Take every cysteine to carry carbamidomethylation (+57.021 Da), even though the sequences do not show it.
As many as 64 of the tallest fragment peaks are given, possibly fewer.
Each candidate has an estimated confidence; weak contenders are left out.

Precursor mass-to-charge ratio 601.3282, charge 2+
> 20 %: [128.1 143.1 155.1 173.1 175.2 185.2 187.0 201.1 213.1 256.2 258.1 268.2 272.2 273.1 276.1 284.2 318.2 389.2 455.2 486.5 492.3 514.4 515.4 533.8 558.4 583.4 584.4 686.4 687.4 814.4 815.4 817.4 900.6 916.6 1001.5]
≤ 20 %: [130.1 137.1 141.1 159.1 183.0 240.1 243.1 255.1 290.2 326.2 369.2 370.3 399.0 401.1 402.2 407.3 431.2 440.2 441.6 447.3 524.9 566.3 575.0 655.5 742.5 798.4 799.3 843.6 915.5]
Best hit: VTTGTSNTTAIK(+8)
Chance of being right: 99%
Modifications: a heavy SILAC label on K12
Elemental formula: C43[13C]6H88N12[15N]2O20
Mass error: -1.9 ppm
Explained intensity: 22%
Bond coverage: 8 of 11
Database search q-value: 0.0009
Protein match: Retinoblastoma-binding protein 5 (RBBP5, Q15291)
Position in protein: 191-202
Protein's organism: Homo sapiens
Precursor neutral mass: 1200.642 Da
Order not fixed by the main ion series: V1-T2, N7-T8, T9-A10
Identified fragments:
ion	m/z
y(1)-H2O	137.1
y(1)	155.1
a(2)	173.1
b(2)-H2O	183.0
b(2)	201.1
y(2)	268.2
b(3)-H2O	284.2
y(4)	440.2
y(6)	655.5
y(7)	742.5
y(8)	843.6
y(9)	900.6
y(10)	1001.5

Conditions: Species sampled: Homo sapiens. Protease for the digest: trypsin. The measurements used Orbitrap Ascend as the mass spectrometer and HCD for fragmentation. The fragment scans are low resolution (about ±0.5 m/z).